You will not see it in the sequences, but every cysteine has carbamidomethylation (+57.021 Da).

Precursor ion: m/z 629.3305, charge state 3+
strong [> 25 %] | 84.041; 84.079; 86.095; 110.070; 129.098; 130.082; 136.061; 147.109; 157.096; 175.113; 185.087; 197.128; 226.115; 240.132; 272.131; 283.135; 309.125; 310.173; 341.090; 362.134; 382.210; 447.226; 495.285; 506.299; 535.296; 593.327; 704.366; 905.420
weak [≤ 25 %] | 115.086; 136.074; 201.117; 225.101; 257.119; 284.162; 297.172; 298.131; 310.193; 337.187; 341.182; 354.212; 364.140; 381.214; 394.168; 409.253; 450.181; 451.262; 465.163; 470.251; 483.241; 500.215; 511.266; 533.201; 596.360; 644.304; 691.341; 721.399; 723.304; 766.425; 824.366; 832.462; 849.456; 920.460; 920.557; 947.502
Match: DGVPQGVIEAAQQSPVYK, probability 90%
Modified residues: none
Elemental formula: C83H132N22O28
Calculated mass: 1884.9581 Da
Precursor mass error: +6.1 ppm
Matched intensity: 30%
Backbone bonds with an ion: 8 of 17
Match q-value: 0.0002
Order not fixed by the main ion series: D1-V3, P4-I8, E9-A11, Y17-K18
Fragment assignments: 86.095 imm(L/I); 136.074 imm(Y); 272.131 b3; 284.162 int SPV; 297.172 y5(2+); 310.173 y2; 382.210 int GVPQ; 409.253 y3; 447.226 int SPVY; 506.299 y4; 593.327 y5; 704.366 y6-NH3; 721.399 y6; 766.425 b8; 849.456 y7

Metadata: Source species: Klebsiella pneumoniae. Phosphoproteomics of bacteria using a phosphopeptide enrichment protocol designed to identify over 1000 phosphopeptides from a single bacterial sample, used to define serine/threonine phosphorylation motifs. Experimental condition: extract: phosphopeptide enrichment. Proteolytic enzyme: trypsin. Instrument: TripleTOF 5600.